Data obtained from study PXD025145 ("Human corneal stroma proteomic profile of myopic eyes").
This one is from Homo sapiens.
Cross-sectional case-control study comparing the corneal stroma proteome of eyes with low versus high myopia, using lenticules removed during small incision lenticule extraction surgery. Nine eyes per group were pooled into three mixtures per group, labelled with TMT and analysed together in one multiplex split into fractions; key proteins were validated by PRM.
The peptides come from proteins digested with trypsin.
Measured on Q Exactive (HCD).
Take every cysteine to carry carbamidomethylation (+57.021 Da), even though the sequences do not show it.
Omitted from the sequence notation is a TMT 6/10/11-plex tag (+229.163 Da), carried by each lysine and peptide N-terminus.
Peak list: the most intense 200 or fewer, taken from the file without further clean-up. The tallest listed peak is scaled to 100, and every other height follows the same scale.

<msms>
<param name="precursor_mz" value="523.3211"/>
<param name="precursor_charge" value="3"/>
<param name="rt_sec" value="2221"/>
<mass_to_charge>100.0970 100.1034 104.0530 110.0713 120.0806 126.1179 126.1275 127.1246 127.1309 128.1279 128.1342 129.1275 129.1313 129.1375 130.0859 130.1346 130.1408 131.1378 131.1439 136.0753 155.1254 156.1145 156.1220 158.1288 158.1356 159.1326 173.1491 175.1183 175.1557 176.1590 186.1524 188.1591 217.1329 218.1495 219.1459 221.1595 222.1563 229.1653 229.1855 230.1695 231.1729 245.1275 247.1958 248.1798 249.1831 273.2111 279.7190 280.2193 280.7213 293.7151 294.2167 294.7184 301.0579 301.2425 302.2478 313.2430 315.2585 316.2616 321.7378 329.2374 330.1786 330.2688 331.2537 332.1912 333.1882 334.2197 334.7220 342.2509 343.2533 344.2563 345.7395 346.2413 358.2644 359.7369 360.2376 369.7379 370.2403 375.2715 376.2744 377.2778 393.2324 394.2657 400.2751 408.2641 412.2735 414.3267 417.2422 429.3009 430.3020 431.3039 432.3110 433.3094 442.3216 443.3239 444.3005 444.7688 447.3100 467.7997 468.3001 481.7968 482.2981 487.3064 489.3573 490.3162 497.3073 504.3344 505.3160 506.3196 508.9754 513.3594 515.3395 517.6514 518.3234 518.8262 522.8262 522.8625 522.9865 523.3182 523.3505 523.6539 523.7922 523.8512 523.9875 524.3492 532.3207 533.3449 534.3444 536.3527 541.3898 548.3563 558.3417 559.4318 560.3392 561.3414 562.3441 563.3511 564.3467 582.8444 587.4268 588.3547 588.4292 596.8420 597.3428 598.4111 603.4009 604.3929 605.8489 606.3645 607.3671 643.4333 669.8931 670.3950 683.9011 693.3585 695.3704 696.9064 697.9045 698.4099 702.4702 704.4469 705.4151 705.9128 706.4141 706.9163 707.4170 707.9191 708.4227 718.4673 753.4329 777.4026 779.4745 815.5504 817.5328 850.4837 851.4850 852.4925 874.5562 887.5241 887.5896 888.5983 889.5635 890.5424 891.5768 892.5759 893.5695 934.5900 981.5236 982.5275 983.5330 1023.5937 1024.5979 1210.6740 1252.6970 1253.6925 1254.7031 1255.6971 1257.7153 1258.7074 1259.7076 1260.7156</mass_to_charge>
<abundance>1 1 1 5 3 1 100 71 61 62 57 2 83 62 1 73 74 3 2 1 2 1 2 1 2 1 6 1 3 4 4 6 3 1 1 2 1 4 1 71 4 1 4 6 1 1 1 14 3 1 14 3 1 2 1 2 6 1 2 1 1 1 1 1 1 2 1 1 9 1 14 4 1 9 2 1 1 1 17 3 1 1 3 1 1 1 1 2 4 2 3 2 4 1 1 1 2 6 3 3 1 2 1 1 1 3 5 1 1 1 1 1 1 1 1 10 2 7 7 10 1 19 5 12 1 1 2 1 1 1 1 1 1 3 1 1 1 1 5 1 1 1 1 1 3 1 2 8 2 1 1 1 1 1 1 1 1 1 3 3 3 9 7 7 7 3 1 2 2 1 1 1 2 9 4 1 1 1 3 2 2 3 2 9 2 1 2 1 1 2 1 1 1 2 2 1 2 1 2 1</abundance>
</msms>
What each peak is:
376.2744 y1 +K
505.3160 y2 +E
606.3645 y3 +T
753.4329 y4 +F
850.4837 y5 +P
981.5236 y6 +M
587.4268 b1 +K
294.2167 b1++
718.4673 b2 +M
359.7369 b2++
408.2641 b3++ +P
481.7968 b4++ +F
532.3207 b5++ +T
596.8420 b6++ +E
358.2644 y1-H2O
487.3064 y2-H2O
588.3547 y3-H2O
559.4318 a1
523.3182 precursor+++
104.0530 imm M
120.0806 imm F
230.1695 intact tag
126.1179 reporter
126.1275 reporter
127.1246 reporter
127.1309 reporter
128.1279 reporter
128.1342 reporter
129.1275 reporter
129.1313 reporter
129.1375 reporter
130.1346 reporter
130.1408 reporter
131.1378 reporter
131.1439 reporter
231.1729 intact tag isotope
294.7184 b1++ isotope
360.2376 b2++ isotope
377.2778 y1 isotope
482.2981 b4++ isotope
506.3196 y2 isotope
523.6539 precursor+++ isotope
523.9875 precursor+++ 2nd isotope
588.4292 b1 isotope
597.3428 b6++ isotope
607.3671 y3 isotope
851.4850 y5 isotope
852.4925 y5 2nd isotope
982.5275 y6 isotope
983.5330 y6 2nd isotope
Suggested sequence: KMPFTEK (0.99)
PTMs: only the fixed ones
Theoretical neutral mass: 1566.9412 Da
Precursor mass error: +0.2 ppm
Matched intensity: 71%
Cleavages seen: 6 of 6
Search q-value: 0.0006
Observed mass: 1566.941 Da
Residues whose order the peaks leave open: none